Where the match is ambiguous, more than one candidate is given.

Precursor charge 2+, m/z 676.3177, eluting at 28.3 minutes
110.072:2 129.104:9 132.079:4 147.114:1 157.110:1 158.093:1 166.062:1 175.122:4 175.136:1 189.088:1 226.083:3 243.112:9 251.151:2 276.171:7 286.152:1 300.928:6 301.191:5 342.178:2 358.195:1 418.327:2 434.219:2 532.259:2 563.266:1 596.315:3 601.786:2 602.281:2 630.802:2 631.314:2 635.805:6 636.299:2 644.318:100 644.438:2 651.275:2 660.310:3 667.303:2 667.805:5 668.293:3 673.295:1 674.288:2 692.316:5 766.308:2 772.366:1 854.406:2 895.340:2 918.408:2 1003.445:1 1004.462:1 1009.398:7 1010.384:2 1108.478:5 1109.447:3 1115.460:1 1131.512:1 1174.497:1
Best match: RM(+15.99)QLDEEMQR, 0.90
Mods: oxidation on M2 | Molecular formula: C52H90N18O20S2 | Monoisotopic mass: 1350.6020 Da | Precursor error: +13.9 ppm | Cleavages seen: 4 of 9 | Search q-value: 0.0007 | Organism: Carnobacterium maltaromaticum
Assignments: 157.110 (y_1-H2O+); 158.093 (y_1-NH3+); 175.122 (y_1+); 286.152 (y_2-NH3+); 434.219 (y_3+); 563.266 (y_4+); 644.318 (precursor-CH4SO++); 660.310 (b_5+); 667.303 (precursor-H2O++); 667.805 (precursor-NH3++); 674.288 (y_5-H2O+); 692.316 (y_5+); 854.406 (b_7-CH4SO+); 918.408 (b_7+)

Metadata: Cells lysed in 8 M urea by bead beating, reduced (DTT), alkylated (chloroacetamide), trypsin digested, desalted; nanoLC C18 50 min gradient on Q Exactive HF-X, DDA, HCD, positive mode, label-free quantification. Sample details: material: bacterial cells; medium: meat simulation medium; time: exponential growth phase. Cleaved with trypsin. Spectra were acquired by HCD fragmentation; the instrument was Q Exactive HF-X.